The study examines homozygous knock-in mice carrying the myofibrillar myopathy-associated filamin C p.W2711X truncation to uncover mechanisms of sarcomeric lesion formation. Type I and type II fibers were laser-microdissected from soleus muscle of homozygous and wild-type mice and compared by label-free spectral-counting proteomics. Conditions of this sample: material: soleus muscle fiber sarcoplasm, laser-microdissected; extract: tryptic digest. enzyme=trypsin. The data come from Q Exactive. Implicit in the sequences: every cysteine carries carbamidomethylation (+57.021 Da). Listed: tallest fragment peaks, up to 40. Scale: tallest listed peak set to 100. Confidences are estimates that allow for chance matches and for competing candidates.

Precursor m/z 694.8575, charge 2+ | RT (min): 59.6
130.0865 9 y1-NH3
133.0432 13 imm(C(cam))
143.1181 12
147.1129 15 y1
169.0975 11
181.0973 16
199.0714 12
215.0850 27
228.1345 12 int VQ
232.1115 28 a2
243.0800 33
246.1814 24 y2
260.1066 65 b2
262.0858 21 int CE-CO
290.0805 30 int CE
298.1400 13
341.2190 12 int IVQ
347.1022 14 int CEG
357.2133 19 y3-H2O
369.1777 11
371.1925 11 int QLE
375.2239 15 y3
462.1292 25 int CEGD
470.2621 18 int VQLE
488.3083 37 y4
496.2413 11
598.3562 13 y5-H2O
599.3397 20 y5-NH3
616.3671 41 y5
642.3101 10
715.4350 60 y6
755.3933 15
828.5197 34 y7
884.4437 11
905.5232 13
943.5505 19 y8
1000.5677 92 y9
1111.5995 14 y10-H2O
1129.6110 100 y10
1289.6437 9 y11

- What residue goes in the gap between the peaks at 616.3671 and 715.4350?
  The step is 99.0679; valine (V) has residue mass 99.0684 and matches it.

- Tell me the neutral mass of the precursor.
  Computed: 1387.700 Da. Method: (m/z − 1.00728) × 2.

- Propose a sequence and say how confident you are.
  1. VCEGDIVQLEVK: 99%